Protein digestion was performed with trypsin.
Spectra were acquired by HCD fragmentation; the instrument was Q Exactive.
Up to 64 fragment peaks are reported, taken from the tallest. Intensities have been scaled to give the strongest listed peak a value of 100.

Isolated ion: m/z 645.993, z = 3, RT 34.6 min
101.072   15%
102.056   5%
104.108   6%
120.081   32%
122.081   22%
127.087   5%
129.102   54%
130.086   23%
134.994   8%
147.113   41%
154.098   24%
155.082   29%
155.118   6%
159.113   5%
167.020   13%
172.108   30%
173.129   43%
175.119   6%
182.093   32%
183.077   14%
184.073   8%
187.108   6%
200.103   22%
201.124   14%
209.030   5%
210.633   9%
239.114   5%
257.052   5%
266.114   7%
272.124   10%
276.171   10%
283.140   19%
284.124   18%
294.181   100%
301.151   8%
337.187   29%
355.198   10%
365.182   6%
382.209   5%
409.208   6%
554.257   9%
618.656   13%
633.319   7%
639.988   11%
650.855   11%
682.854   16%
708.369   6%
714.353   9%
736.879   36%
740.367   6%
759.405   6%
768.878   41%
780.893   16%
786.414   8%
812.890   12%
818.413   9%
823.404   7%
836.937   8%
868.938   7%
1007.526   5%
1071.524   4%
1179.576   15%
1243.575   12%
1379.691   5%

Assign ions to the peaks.
147.11 is y1 +K, 294.18 is y2 +F, 409.21 is y3 +D, 823.40 is y7, 633.32 is y11++, 682.85 is y12++ +V, 740.37 is y13++ +D, 768.88 is y14++ +G, 818.41 is y15++ +V, 868.94 is y16++ +T, 200.10 is b2 +QA, 301.15 is b3 +T, 129.10 is y1-H2O, 130.09 is y1-NH3, 276.17 is y2-H2O, 759.41 is y7-CH4SO, 650.86 is y12-CH4SO++, 708.37 is y13-CH4SO++, 736.88 is y14-CH4SO++, 786.41 is y15-CH4SO++, 836.94 is y16-CH4SO++, 182.09 is b2-H2O, 183.08 is b2-NH3, 283.14 is b3-H2O, 284.12 is b3-NH3, 382.21 is b4-H2O, 554.26 is b6-H2O, 812.89 is b16-H2O++, 101.07 is a1, 172.11 is a2, 639.99 is prec-H2O+++, 127.09 is int PG-CO, 155.08 is int PG, 173.13 is int TV-CO, 201.12 is int TV, 272.12 is int VGD, 120.08 is F immonium

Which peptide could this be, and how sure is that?
- QATVGDVNTARPGM[Oxidation]LDFK 98%

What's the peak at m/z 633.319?
Peak at m/z 633.319, assigned y11++: the last 11 residues (NTARPGMLDFK), charge 2+.